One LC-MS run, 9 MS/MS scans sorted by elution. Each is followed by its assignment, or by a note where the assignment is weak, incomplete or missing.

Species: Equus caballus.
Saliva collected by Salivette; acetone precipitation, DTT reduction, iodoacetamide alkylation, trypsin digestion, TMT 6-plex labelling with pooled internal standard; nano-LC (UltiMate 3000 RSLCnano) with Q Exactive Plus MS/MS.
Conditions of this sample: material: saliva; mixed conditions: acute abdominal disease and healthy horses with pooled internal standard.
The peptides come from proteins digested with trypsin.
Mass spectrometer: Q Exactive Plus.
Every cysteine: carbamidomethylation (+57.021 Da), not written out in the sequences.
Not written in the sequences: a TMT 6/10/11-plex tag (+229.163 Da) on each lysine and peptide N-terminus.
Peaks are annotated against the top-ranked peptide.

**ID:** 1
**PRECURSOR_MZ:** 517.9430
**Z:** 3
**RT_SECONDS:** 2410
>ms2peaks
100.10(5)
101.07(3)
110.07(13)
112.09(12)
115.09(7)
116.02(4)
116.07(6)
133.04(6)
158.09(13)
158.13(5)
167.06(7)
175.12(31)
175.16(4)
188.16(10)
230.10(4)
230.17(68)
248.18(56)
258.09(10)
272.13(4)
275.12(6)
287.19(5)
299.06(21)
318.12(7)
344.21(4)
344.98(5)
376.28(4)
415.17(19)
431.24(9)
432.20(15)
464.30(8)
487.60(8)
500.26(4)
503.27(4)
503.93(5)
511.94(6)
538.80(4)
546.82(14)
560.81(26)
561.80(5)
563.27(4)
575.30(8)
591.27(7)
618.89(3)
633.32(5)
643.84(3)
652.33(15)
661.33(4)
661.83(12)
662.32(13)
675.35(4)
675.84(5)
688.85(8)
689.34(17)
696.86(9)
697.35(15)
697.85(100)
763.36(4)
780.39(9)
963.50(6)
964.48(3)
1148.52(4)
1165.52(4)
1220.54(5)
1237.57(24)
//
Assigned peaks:
| m/z | ion |
|---|---|
| 175.12 | y1 +R |
| 432.20 | y3 +PC |
| 633.32 | y9²⁺ |
| 287.19 | b1 +G |
| 344.21 | b2 +G |
| 431.24 | b3 +S |
| 591.27 | b4 +C |
| 763.36 | b6 +AT |
| 560.81 | b7²⁺ +K |
| 158.09 | y1-NH3 |
| 318.12 | y2-NH3 |
| 415.17 | y3-NH3 |
| 511.94 | parent-H2O³⁺ |
| 112.09 | Imm-R-NH3 |
| 133.04 | Imm-C(cam) |
| 230.17 | whole tag |
Peptide call: GGSCATKPCR - secure, 99%
Precursor mass error: +0.6 ppm | Intensity explained: 32% | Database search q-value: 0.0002 | Stretches of unproven order: A5-T6, P8-C9

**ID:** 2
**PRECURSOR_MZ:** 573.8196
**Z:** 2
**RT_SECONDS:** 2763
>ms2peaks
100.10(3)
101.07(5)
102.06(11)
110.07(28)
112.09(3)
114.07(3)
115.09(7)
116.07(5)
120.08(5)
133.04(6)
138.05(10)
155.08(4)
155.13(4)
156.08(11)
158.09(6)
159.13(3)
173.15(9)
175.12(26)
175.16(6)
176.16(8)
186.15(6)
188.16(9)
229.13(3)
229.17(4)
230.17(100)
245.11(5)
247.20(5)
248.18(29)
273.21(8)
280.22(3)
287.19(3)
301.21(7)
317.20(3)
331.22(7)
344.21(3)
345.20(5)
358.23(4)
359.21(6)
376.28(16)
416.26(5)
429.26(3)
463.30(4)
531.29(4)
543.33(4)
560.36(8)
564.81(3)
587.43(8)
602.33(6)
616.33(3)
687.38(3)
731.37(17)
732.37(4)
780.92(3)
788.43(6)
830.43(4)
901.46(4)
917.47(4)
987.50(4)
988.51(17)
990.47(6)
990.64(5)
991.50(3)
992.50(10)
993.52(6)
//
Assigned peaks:
| m/z | ion |
|---|---|
| 175.12 | y1 +R |
| 317.20 | y3 +AA |
| 416.26 | y4 +V |
| 616.33 | y6 +AE |
| 687.38 | y7 +A |
| 788.43 | y8 +T |
| 359.21 | b1 +E |
| 531.29 | b3 +TA |
| 602.33 | b4 +A |
| 731.37 | b5 +E |
| 158.09 | y1-NH3 |
| 229.13 | y2-NH3 |
| 331.22 | a1 |
| 564.81 | parent-H2O²⁺ |
| 102.06 | Imm-E |
| 112.09 | Imm-R-NH3 |
| 230.17 | whole tag |
Peptide call: ETAAEVAAR - secure, 99%
Precursor mass error: +0.3 ppm | Intensity explained: 40% | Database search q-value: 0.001 | Organism: Equus caballus | Stretches of unproven order: none

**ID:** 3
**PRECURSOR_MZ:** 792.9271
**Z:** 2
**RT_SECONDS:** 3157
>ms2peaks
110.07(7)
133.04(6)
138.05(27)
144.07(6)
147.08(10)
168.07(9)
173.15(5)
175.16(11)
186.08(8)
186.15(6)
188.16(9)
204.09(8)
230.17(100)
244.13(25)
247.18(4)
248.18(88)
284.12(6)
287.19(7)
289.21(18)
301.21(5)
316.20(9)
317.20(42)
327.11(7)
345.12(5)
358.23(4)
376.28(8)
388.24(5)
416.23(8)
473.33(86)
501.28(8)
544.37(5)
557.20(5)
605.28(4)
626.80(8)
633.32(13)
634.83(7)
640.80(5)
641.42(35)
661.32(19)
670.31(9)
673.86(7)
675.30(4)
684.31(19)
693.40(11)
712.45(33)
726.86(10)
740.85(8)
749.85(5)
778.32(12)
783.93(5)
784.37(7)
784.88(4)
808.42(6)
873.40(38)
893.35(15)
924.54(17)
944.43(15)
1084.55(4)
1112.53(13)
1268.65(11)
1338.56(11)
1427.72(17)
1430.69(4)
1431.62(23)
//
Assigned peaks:
| m/z | ion |
|---|---|
| 376.28 | y1 +K |
| 473.33 | y2 +P |
| 544.37 | y3 +A |
| 641.42 | y4 +P |
| 712.45 | y5 +A |
| 924.54 | y7 +PD |
| 1268.65 | y10 +PSC |
| 634.83 | y10²⁺ |
| 317.20 | b1 +S |
| 501.28 | b3 +PS |
| 661.32 | b4 +C |
| 873.40 | b6 +PD |
| 944.43 | b7 +A |
| 1112.53 | b9 +PA |
| 289.21 | a1 |
| 633.32 | a4 |
| 284.12 | PDA internal |
| 327.11 | PSC-H2O internal |
| 345.12 | PSC internal |
| 557.20 | PSCPD internal |
| 133.04 | Imm-C(cam) |
| 230.17 | whole tag |
Peptide call: SPSCPDAPAPK - secure, 99%
Precursor mass error: +0.8 ppm | Intensity explained: 52% | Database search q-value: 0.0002 | Stretches of unproven order: P2-S3, P5-D6

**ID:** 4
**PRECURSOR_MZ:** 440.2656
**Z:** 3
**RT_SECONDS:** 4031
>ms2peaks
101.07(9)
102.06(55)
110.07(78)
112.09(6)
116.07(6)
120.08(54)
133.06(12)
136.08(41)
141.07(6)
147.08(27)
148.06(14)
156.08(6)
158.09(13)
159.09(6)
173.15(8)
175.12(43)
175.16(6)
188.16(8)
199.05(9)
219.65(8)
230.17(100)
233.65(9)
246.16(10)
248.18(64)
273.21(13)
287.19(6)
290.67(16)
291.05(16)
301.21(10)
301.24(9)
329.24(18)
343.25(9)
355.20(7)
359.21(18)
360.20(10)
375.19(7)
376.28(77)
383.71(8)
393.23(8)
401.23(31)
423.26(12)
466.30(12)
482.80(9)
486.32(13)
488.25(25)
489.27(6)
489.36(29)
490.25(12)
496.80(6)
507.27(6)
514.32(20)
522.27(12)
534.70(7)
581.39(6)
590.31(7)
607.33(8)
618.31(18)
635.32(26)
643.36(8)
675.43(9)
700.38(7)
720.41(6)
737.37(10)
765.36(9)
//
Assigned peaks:
| m/z | ion |
|---|---|
| 376.28 | y1 +K |
| 489.36 | y2 +L |
| 675.43 | y4 +GE |
| 287.19 | b1 +G |
| 401.23 | b2 +N |
| 514.32 | b3 +L |
| 643.36 | b4 +E |
| 700.38 | b5 +G |
| 486.32 | a3 |
| 102.06 | Imm-E |
| 230.17 | whole tag |
Peptide call: GNLEGELK selected as M+1 - secure, 99%
Intensity explained: 31% | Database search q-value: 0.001 | Stretches of unproven order: none

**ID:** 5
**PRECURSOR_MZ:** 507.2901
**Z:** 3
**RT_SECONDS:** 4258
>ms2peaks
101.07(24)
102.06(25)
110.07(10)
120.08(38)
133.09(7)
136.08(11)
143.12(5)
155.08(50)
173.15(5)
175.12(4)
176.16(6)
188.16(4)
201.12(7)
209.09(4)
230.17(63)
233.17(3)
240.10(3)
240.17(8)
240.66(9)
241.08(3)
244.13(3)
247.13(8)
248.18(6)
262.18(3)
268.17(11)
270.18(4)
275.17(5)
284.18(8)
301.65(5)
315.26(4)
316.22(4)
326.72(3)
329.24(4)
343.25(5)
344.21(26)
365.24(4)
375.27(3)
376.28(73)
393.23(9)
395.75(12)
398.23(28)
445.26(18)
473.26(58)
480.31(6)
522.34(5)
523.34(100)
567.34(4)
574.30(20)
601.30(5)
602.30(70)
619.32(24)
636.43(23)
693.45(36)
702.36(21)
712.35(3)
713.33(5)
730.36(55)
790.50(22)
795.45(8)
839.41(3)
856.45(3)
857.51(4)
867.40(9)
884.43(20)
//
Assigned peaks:
| m/z | ion |
|---|---|
| 376.28 | y1 +K |
| 523.34 | y2 +F |
| 262.18 | y2²⁺ |
| 636.43 | y3 +L |
| 693.45 | y4 +G |
| 790.50 | y5 +P |
| 395.75 | y5²⁺ |
| 344.21 | b1 +N |
| 473.26 | b2 +Q[+0.9840] |
| 602.30 | b3 +E |
| 730.36 | b4 +Q |
| 884.43 | b6 +PG |
| 712.35 | b4-H2O |
| 713.33 | b4-NH3 |
| 867.40 | b6-NH3 |
| 316.22 | a1 |
| 445.26 | a2 |
| 574.30 | a3 |
| 702.36 | a4 |
| 155.08 | PG internal |
| 268.17 | PGL internal |
| 101.07 | Imm-Q |
| 102.06 | Imm-E |
| 120.08 | Imm-F |
| 230.17 | whole tag |
Peptide call: NQ[+0.9840]EQPGLFK - secure, 98%
Precursor mass error: +2.4 ppm | Intensity explained: 76% | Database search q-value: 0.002 | Organism: Equus caballus | Stretches of unproven order: none

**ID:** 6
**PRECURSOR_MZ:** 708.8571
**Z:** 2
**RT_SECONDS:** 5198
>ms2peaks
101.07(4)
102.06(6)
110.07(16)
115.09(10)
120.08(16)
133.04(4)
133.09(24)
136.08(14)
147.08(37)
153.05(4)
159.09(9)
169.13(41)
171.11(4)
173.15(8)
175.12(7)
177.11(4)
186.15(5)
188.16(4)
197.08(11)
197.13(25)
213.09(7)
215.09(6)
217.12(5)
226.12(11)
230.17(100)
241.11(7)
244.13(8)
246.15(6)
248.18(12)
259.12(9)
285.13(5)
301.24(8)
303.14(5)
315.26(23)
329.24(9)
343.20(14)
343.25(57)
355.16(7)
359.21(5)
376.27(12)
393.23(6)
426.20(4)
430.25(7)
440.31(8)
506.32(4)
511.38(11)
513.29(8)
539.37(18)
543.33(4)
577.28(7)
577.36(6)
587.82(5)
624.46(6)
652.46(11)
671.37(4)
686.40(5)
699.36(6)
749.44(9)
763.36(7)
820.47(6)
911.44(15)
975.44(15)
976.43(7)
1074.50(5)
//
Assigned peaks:
| m/z | ion |
|---|---|
| 147.08 | y1 +Q |
| 246.15 | y2 +V |
| 343.20 | y3 +P |
| 430.25 | b2 +AE |
| 577.28 | b3 +M[+15.9949] |
| 763.36 | b4 +W |
| 975.44 | b6 +PD |
| 1074.50 | b7 +V |
| 513.29 | b3-CH4SO |
| 699.36 | b4-CH4SO |
| 911.44 | b6-CH4SO |
| 101.07 | Imm-Q |
| 102.06 | Imm-E |
| 159.09 | Imm-W |
| 230.17 | whole tag |
Peptide call: AEM[+15.9949]WPDVPVQ - favoured, 75%; or other - outside chance, 25%

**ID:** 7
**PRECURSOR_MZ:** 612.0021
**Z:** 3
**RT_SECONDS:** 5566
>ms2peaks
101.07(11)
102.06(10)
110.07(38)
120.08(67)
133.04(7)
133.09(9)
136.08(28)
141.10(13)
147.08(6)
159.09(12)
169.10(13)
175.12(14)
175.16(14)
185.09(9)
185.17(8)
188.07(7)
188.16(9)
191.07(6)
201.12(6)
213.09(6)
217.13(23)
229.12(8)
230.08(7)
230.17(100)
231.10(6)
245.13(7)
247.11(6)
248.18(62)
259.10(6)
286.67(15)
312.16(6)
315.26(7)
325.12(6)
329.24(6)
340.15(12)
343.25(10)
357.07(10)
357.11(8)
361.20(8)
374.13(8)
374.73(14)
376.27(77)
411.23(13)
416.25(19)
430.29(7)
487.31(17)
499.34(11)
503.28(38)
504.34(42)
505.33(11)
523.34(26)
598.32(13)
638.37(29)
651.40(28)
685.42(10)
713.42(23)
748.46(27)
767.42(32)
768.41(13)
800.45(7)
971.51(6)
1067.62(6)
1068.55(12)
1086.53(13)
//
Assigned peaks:
| m/z | ion |
|---|---|
| 376.27 | y1 +K |
| 504.34 | y2 +Q |
| 651.40 | y3 +F |
| 748.46 | y4 +P |
| 374.73 | y4²⁺ |
| 416.25 | b1 +W |
| 503.28 | b2 +S |
| 713.42 | b4 +PL |
| 800.45 | b5 +S |
| 971.51 | b7 +GN |
| 487.31 | y2-NH3 |
| 685.42 | a4 |
| 259.10 | SGN internal |
| 374.13 | SGND internal |
| 101.07 | Imm-Q |
| 120.08 | Imm-F |
| 159.09 | Imm-W |
| 230.17 | whole tag |
Peptide call: WSPLSGNDPFQK - secure, 99%
Precursor mass error: +1.0 ppm | Intensity explained: 46% | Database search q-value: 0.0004 | Stretches of unproven order: P3-L4, G6-N7

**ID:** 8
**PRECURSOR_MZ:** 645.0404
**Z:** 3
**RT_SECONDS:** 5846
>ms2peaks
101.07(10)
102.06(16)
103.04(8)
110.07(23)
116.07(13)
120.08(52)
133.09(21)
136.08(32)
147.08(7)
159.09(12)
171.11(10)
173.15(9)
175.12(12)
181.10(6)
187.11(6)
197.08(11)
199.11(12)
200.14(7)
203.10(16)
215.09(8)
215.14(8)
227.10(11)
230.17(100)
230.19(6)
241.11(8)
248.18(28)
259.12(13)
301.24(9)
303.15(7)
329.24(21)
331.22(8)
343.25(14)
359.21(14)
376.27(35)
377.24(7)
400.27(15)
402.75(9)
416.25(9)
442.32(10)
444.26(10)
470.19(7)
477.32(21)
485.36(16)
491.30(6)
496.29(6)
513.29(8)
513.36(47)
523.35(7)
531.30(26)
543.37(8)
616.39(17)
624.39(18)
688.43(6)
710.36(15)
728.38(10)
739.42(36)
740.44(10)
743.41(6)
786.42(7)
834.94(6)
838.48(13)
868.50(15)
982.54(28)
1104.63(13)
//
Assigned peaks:
| m/z | ion |
|---|---|
| 175.12 | y1 +R |
| 688.43 | y6 |
| 359.21 | b1 +E |
| 513.29 | b3 +PG |
| 728.38 | b5 +QS |
| 710.36 | b5-H2O |
| 331.22 | a1 |
| 101.07 | Imm-Q |
| 102.06 | Imm-E |
| 120.08 | Imm-F |
| 230.17 | whole tag |
Peptide call: EPGQSVPTFAVTSLLR selected as M+2 - uncertain, 55%; or other - uncertain, 45%

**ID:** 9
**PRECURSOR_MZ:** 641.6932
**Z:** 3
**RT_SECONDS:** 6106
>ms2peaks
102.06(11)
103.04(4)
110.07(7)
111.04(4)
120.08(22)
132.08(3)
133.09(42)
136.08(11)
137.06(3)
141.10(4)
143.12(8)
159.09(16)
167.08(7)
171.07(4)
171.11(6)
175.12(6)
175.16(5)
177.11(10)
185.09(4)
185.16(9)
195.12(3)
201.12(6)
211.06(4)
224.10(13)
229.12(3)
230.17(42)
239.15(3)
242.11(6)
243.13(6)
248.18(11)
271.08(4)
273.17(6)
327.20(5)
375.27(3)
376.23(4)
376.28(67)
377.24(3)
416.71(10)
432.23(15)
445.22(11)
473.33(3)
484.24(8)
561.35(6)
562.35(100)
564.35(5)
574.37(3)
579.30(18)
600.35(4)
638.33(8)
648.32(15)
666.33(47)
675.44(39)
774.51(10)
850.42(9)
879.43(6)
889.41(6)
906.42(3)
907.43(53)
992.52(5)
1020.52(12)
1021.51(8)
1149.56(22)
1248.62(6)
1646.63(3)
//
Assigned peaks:
| m/z | ion |
|---|---|
| 376.28 | y1 +K |
| 562.35 | y2 +W |
| 675.44 | y3 +I |
| 774.51 | y4 +V |
| 432.23 | b2 +SD |
| 579.30 | b3 +F |
| 666.33 | b4 +S |
| 850.42 | b6 +PS |
| 907.43 | b7 +G |
| 1020.52 | b8 +L |
| 1149.56 | b9 +E |
| 1248.62 | b10 +V |
| 273.17 | y2-NH3²⁺ |
| 648.32 | b4-H2O |
| 638.33 | a4 |
| 992.52 | a8 |
| 143.12 | GL-CO internal |
| 167.08 | SP-H2O internal |
| 171.11 | GL internal |
| 185.09 | SP internal |
| 201.12 | EV-CO internal |
| 224.10 | PSG-H2O internal |
| 229.12 | EV internal |
| 242.11 | PSG internal |
| 243.13 | LE internal |
| 484.24 | PSGLE internal |
| 102.06 | Imm-E |
| 120.08 | Imm-F |
| 159.09 | Imm-W |
| 230.17 | whole tag |
Peptide call: SDFSPSGLEVIWK - secure, 99%
Precursor mass error: +1.2 ppm | Intensity explained: 73% | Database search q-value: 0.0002 | Stretches of unproven order: S1-D2, P5-S6